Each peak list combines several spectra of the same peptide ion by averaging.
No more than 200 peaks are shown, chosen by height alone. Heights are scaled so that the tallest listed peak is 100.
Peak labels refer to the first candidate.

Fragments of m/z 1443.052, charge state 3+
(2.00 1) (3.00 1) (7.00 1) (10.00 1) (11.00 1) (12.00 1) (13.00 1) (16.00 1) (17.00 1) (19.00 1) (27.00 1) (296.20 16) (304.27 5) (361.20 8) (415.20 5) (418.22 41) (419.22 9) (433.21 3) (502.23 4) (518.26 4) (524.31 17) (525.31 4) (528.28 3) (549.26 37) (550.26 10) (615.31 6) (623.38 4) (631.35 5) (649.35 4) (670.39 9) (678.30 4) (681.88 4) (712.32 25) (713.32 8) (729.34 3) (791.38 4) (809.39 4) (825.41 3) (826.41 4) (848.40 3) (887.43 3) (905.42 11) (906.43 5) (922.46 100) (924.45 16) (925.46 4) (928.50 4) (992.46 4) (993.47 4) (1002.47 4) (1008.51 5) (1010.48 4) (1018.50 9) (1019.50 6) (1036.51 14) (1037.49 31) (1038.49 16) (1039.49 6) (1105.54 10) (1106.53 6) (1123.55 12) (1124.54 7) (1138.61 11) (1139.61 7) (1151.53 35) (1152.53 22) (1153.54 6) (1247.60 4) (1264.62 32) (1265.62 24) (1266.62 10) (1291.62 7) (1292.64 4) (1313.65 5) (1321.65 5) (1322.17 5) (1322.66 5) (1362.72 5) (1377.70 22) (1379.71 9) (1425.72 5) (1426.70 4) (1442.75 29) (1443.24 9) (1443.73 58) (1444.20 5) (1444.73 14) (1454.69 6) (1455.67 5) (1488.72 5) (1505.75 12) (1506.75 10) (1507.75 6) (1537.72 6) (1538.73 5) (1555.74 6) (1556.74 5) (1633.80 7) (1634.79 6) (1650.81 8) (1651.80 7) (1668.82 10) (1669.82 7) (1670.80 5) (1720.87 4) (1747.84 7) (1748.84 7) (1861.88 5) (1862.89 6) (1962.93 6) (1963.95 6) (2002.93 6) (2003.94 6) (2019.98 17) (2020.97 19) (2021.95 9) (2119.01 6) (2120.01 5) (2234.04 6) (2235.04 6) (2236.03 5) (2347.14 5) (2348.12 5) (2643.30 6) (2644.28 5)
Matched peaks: 361.20 y2 +WR, 418.22 y3 +G, 549.26 y4 +M, 712.32 y5 +Y, 825.41 y6 +L, 922.46 y7 +P, 1037.49 y8 +D, 649.35 b6, 809.39 b7 +C[+57.0215], 1036.51 b10 +GGI, 1123.55 b11 +S, 1454.69 b14 +PAY, 1555.74 b15 +T, 1668.82 b16 +L, 1488.72 y12-H2O, 2002.93 y17-H2O, 1002.47 y17-NH3^2, 1321.65 y23-NH3^2, 1377.70 y24-H2O^2, 296.20 b3-H2O, 631.35 b6-H2O, 791.38 b7-H2O, 848.40 b8-H2O, 905.42 b9-H2O, 1018.50 b10-H2O, 1105.54 b11-H2O, 1537.72 b15-H2O, 1650.81 b16-H2O, 1008.51 a10, 1426.70 a14, 433.21 internal PAYT, 419.22 y3 isotope, 550.26 y4 isotope, 713.32 y5 isotope, 906.43 b9-H2O isotope, 1019.50 b10-H2O isotope, 1038.49 y8 isotope, 1039.49 y8 2nd isotope, 1106.53 b11-H2O isotope, 1124.54 b11 isotope, 1322.17 y23-NH3^2 isotope, 1322.66 y23-NH3^2 2nd isotope, 1538.73 b15-H2O isotope, 1556.74 b15 isotope, 1651.80 b16-H2O isotope, 1669.82 b16 isotope, 1670.80 b16 2nd isotope, 2003.94 y17-H2O isotope
Ranked matches:
1. LSLYTAC[+57.0215]GGISPAYTLP[+15.9949]VVLDVGTNNQQLLN[+0.9840]DPLYMGWR (0.90)
PTMs: carbamidomethylation on C7, oxidation on P17 and deamidation on N31 | Chemical formula: C194H300N48O60S2 | Source protein: NAD-dependent malic enzyme (maeA, P26616) | Protein positions: 176-214 | Protein's organism: Escherichia coli

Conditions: Sample from Escherichia coli. MS2 fragmentation method: HCD.